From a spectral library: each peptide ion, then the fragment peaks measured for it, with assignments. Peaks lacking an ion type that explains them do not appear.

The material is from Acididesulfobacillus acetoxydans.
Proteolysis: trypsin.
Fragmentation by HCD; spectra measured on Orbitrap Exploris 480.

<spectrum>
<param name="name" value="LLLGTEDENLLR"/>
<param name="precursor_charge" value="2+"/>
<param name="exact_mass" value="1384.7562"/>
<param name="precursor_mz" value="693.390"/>
<mz_values>102.056 143.119 171.114 175.120 199.182 227.176 231.098 272.163 288.206 340.264 385.249 397.282 401.291 486.246 514.755 515.333 571.299 580.306 628.339 644.375 684.381 742.394 759.406 870.440 871.427 888.448 968.473 971.498 972.499 989.490 1028.515 1046.517 1141.602 1159.603 1272.696</mz_values>
<intensity_values>0.04 0.02 0.03 0.13 0.63 0.55 0.02 0.03 0.05 0.02 0.02 0.02 0.03 0.03 0.08 0.06 0.17 0.05 0.02 0.11 0.04 0.02 0.19 0.02 0.02 0.25 0.02 0.02 0.02 0.21 0.10 1.00 0.08 0.68 0.04</intensity_values>
<annotation>"immonium E" "LG-CO internal" "LG internal" "y1" "a2" "b2" "TE internal" "LGT internal" "y2" "b3" "LLGT internal" "b4" "y3" "y8-H2O^2" "y9-H2O^2" "y4" "y10-H2O^2" "y10^2" "y11-NH3^2" "y5" "prec-H2O^2" "b7" "y6" "y7-H2O" "y7-NH3" "y7" "b9-NH3" "y8-H2O" "y8-H2O 13C" "y8" "y9-H2O" "y9" "y10-H2O" "y10" "y11"</annotation>
</spectrum>
Estimated probability: 0.99